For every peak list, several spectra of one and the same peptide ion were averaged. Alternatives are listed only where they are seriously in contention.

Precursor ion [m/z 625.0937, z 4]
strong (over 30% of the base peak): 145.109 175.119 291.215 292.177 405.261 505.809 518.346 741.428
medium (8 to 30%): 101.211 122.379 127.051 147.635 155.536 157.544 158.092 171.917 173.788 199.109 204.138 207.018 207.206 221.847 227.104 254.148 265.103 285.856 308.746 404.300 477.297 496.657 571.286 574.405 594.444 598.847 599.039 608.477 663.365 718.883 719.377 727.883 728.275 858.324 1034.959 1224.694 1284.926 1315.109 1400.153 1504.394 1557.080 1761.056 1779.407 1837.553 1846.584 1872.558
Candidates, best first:
- (itraq4)-FILIGSGNPEEGELRPQLLDR (very likely, 90%)
Elemental formula: C108[13C]3H181N30[15N]O34
Calculated monoisotopic mass: 2496.3458 Da
Intensity explained: 51%
Annotated peaks:
ion	m/z
intact tag	145.109
y1-17	158.092
y1	175.119
int PE-28	199.109
int PE	227.104
b1	292.177
b2	405.261
y8^2	505.809
b3	518.346
y10^2	598.847
y11^2	663.365
y12-18^2	718.883
y12-17^2	719.377
y12^2	727.883
y6	741.428

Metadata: The sample originates from Arabidopsis thaliana. Fragmentation was carried out by HCD.